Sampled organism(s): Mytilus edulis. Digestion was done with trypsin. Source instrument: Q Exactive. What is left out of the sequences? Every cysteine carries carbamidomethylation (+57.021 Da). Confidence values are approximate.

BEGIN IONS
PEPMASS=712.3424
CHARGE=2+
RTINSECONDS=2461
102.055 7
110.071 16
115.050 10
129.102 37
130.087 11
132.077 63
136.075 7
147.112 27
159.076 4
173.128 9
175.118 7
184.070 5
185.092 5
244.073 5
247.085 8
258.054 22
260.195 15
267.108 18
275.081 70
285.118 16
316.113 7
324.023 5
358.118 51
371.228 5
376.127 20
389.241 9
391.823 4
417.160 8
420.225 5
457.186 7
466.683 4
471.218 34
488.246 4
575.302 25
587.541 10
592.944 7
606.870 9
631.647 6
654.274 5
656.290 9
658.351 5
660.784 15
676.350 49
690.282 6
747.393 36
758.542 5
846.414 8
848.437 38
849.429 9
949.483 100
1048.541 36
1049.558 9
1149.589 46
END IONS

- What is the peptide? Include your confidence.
  NCTVTTATGEEIK
Probability correct: 99%

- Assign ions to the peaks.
  y1: 147.112
y2: 260.195
y3: 389.241
y5: 575.302
y6: 676.350
y7: 747.393
y8: 848.437
y9: 949.483
y10: 1048.541
y11: 1149.589
b2: 275.081
b3: 376.127
y1-18: 129.102
y1-17: 130.087
y3-18: 371.228
y6-18: 658.351
b2-17: 258.054
b3-18: 358.118
b4-18: 457.186
a2: 247.085
int(TG): 159.076
int(GEE): 316.113
int(TGEE): 417.160
imm(E): 102.055

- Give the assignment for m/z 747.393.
  m/z 747.393 is y7: the last 7 residues (ATGEEIK), charge 1+.